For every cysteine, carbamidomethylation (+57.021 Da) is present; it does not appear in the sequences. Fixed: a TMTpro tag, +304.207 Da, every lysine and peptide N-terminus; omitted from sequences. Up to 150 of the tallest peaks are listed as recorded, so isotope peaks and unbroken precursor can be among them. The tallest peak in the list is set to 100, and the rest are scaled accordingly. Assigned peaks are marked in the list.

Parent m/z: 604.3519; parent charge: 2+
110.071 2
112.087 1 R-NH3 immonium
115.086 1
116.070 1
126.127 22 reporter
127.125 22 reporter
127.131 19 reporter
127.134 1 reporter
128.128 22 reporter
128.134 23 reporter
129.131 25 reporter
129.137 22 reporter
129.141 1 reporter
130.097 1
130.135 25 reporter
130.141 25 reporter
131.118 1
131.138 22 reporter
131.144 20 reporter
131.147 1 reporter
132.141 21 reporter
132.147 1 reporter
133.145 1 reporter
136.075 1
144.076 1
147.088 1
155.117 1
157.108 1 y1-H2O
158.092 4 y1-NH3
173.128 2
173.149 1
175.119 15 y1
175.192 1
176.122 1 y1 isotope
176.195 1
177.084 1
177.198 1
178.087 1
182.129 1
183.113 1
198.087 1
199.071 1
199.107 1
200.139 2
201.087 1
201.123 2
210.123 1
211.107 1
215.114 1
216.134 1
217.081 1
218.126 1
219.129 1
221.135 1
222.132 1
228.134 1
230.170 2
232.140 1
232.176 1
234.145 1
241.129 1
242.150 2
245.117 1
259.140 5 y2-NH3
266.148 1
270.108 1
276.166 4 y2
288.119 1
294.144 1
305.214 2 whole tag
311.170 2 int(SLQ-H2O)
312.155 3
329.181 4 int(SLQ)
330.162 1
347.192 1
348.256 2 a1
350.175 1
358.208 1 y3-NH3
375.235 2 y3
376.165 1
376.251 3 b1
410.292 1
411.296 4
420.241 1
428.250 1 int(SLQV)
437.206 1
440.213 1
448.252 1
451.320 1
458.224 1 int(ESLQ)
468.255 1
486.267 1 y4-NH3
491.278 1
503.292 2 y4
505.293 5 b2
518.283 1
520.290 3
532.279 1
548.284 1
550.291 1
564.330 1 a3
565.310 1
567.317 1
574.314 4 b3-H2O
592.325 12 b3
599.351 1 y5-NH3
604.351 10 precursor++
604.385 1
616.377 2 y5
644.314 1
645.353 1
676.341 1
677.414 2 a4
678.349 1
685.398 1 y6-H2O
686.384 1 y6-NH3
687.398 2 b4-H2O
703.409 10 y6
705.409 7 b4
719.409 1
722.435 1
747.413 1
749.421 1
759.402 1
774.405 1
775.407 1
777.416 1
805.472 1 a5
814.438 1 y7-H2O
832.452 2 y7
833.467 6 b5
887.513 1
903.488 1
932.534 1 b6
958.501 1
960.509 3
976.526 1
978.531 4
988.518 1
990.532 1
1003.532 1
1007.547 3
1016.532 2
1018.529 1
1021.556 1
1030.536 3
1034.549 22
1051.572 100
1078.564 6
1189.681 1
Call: AESLQVTR (confidence 99%)
PTMs: only the fixed ones; Elemental formula: C45[13C]7H91N13[15N]2O17; Calculated monoisotopic mass: 1206.6893 Da; Precursor error: -0.0 ppm; Protein: Vesicle-fusing ATPase (Nsf, P46460); Position in protein: 470-477; Precursor neutral mass: 1206.689 Da

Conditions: The sample was prepared from Mus musculus. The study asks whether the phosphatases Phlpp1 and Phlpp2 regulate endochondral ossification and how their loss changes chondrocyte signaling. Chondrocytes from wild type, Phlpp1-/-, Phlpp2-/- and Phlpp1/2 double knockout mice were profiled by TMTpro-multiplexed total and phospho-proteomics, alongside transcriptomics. Conditions of this sample: material: chondrocytes; extract: total protein (unenriched); fraction: 10. Proteins were cut into peptides with trypsin. Data were collected on Orbitrap Fusion Lumos.